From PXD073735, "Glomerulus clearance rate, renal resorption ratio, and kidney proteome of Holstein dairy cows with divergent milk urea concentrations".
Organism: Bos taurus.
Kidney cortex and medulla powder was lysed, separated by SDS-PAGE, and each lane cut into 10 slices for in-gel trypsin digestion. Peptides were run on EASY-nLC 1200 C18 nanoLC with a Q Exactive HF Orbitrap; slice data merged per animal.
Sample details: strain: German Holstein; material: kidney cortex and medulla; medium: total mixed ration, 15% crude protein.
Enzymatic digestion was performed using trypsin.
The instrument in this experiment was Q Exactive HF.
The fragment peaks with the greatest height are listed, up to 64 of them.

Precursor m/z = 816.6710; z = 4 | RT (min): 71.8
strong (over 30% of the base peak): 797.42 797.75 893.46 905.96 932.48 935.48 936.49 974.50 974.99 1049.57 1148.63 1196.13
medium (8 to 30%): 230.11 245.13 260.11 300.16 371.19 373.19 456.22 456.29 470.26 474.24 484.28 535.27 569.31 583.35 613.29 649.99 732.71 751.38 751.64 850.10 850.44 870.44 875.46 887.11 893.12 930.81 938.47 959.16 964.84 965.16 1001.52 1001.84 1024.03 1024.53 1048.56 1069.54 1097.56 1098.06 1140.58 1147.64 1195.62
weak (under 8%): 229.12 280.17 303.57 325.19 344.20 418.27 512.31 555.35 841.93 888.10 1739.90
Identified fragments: b(2) 245.13, LEG internal 300.16, PVF internal 344.20, b(3) 373.19, b(4)-H2O 456.22, b(4) 474.24, y(10)++ 535.27, b(5)-H2O 569.31, y(19)+++ 649.99, y(23)+++ 797.42, y(23)+++ isotope 797.75, y(16)++ 841.93, y(25)+++ 850.10, y(25)+++ isotope 850.44, y(17)++ 870.44, y(8) 875.46, b(26)+++ 893.12, b(26)+++ isotope 893.46, y(18)++ 905.96, b(27)+++ 930.81, y(9) 932.48, y(19)++ 974.50, y(20)++ 1024.03, y(20)++ isotope 1024.53, y(10) 1069.54, y(21)++ 1097.56, b(21)++ 1098.06, y(11) 1140.58, y(23)++ 1195.62, y(23)++ isotope 1196.13, y(17) 1739.90
Putative peptide: LMQTLEGTPVFVHAGPFANIAHGNSSIIADR [99%]
Mods: none | Precursor error: -0.3 ppm | Intensity explained: 50% | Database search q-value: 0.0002 | From protein: C-1-tetrahydrofolate synthase, cytoplasmic (MTHFD1, A4FUD0) | Species: Bos taurus | Measured neutral mass: 3262.655 Da | Termini: one end was not made by the enzyme | Residues the ladder does not order: L1-M2, L5-E6, G7-T8, P9-V10, P16-I20, N24-S26, I28-R31